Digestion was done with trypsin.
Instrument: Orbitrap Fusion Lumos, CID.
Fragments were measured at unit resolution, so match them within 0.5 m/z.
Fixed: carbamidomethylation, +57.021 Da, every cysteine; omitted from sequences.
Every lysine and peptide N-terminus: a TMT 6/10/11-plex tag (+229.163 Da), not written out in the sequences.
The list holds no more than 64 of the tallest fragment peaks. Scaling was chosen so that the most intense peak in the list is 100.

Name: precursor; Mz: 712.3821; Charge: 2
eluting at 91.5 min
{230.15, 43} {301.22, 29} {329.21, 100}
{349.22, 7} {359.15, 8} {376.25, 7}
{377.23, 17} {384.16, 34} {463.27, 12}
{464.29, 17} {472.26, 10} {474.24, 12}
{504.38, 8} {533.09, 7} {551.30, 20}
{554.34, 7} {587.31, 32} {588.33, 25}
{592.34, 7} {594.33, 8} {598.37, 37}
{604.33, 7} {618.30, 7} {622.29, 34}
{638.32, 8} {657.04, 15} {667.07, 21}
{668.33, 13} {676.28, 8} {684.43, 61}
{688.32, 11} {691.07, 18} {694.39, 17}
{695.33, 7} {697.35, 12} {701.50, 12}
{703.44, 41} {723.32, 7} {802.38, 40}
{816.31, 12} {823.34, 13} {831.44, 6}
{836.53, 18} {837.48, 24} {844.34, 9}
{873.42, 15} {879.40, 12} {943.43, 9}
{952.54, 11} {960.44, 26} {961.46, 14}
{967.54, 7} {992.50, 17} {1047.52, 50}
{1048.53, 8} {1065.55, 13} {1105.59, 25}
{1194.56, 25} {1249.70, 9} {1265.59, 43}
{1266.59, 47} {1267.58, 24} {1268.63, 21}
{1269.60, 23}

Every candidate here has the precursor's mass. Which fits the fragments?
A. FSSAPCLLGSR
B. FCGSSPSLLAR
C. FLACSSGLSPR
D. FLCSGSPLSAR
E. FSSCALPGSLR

(A)
Series b and y, matched ions: 12 for A, 9 for B, 8 for C, 3 for D and 8 for E.

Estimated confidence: 0.99
Peak labels: 301.22 (y3-H2O); 349.22 (a1); 377.23 (b1); 464.29 (b2); 551.30 (b3); 594.33 (a4); 604.33 (b4-H2O); 622.29 (b4); 688.32 (y6-NH3); 703.44 (prec-H2O++); 802.38 (y7); 873.42 (y8); 879.40 (b6); 943.43 (y9-NH3); 960.44 (y9); 961.46 (y9 isotope); 992.50 (b7); 1047.52 (y10); 1048.53 (y10 isotope); 1105.59 (b8); 1249.70 (b10)